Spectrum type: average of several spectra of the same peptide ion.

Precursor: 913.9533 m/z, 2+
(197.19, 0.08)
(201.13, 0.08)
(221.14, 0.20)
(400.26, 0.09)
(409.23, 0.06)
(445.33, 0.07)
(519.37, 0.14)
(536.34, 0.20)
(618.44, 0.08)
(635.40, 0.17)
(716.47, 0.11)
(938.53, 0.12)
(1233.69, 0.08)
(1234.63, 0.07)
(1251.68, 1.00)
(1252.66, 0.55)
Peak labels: {"536.34": "y(4)", "635.40": "y(5)", "938.53": "y(8)", "1251.68": "y(11)", "519.37": "y(4)-NH3", "618.44": "y(5)-NH3", "1233.69": "y(11)-H2O", "445.33": "b(4)-H2O", "1252.66": "y(11) 13C"}
ID: IGYELPTDTAMVQFNK (confidence 0.90)
Calculated monoisotopic mass: 1825.8920 Da | Explained intensity: 78% | Backbone bonds with an ion: 4 of 15 | Order not fixed by the main ion series: I1-L5, P6-D8, T9-M11, Q13-K16

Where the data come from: The sample was prepared from Zea mays. Tandem mass spectra were obtained by HCD. Fragment m/z values are accurate only to about 0.5.